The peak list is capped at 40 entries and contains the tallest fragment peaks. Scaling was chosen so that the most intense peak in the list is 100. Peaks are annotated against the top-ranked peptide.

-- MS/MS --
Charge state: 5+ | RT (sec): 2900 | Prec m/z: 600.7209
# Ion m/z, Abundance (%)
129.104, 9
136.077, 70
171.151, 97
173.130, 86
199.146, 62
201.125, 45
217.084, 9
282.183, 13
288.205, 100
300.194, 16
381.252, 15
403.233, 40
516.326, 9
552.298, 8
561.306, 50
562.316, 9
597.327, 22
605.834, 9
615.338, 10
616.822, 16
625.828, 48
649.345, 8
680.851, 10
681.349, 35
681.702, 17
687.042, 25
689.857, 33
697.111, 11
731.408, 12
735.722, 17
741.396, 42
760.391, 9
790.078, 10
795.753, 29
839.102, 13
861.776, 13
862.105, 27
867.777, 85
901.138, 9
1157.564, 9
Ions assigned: 288.205 y2 +LR, 403.233 y3 +D, 731.408 y6 +NTL, 561.306 y9++ +FDK, 625.828 y10++ +E, 689.857 y11++ +Q, 649.345 y16+++, 687.042 y17+++ +L, 741.396 y18+++ +Y, 795.753 y19+++ +Y, 867.777 y21+++ +SE, 199.146 b2 +VV, 300.194 b3 +T, 615.338 b6 +VSE, 605.834 b10++, 552.298 y9-H2O++, 616.822 y10-H2O++, 680.851 y11-H2O++, 681.349 y11-NH3++, 282.183 b3-H2O, 381.252 b4-H2O, 597.327 b6-H2O, 760.391 b7-H2O, 171.151 a2, 173.130 VT-CO internal, 201.125 VT internal, 217.084 SE internal, 136.077 Imm-Y
Likeliest peptide: VVTVSEYYLRPVSQQEFDKNTLDLR
Certainty: 99%
Lower-ranked matches: none close
Molecular formula: C134H211N35O43; Calculated monoisotopic mass: 2998.5400 Da; Neutral mass: 2998.568 Da; Stretches of unproven order: S5-E6, P11-Q14, F17-K19, N20-L22, L24-R25

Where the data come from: Source organism: Homo sapiens. Digest: trypsin. The peptide ions were fragmented by HCD.